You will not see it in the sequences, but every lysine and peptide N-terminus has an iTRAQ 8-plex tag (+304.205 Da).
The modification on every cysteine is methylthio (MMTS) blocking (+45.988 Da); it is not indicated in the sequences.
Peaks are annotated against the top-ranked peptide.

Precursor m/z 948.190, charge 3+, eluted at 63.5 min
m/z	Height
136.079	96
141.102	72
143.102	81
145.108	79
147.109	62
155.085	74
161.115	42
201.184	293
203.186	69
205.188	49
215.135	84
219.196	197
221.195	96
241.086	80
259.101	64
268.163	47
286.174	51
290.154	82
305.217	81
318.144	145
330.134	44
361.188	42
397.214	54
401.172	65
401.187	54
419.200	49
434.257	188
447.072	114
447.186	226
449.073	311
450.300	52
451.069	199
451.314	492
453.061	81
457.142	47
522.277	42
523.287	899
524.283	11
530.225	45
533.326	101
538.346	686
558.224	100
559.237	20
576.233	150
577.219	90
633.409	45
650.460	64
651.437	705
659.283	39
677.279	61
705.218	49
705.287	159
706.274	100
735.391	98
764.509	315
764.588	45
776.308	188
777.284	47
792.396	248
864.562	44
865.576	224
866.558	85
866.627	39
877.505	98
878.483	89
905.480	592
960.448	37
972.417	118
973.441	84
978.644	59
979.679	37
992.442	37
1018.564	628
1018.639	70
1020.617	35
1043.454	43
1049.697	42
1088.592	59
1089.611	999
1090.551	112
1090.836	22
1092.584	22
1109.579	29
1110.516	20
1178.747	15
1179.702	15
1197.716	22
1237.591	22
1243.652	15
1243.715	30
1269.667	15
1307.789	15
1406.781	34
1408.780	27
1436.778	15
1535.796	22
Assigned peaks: {"y1": 451.314, "y2": 538.346, "y3": 651.437, "y4": 764.509, "y5": 865.576, "y6": 978.644, "y7": 1049.697, "y8": 1178.747, "y9": 1307.789, "b1": 434.257, "b2": 533.326, "b4": 735.391, "b5": 792.396, "b6": 905.480, "b7": 1018.564, "b8": 1089.611, "b12": 1535.796, "internal ALT": 286.174, "internal PGY": 318.144, "internal EEA": 330.134, "internal PGYE": 447.186, "internal PGYEE": 576.233}
Likeliest peptide: EVSDGIIAPGYEEEALTILSK
Est. probability: 0.99
PTMs: only the fixed ones
Monoisotopic mass: 2841.5473 Da
Bonds covered: 16 of 20
Source protein: Bifunctional purine biosynthesis protein ATIC (ATIC, P31939)
Residues: 336-356
Observed mass: 2841.548 Da
Residues the ladder does not order: S3-D4, P9-E12

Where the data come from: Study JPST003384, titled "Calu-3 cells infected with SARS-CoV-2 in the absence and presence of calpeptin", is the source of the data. Sampled organism(s): Homo sapiens. The study examines how the proteome of the human lung adenocarcinoma cell line Calu-3 changes on SARS-CoV-2 infection. Infection was done with and without calpeptin, a cysteine protease inhibitor that acts on the viral protease Mpro and on host cathepsin L and calpain. Each sample was fractionated, apparently by cation exchange, and the fractions were analysed by LC-MS/MS. Sample conditions: strain: Calu-3; material: cells. Peptides were produced with trypsin as the protease. Mass spectrometer used: TripleTOF 5600.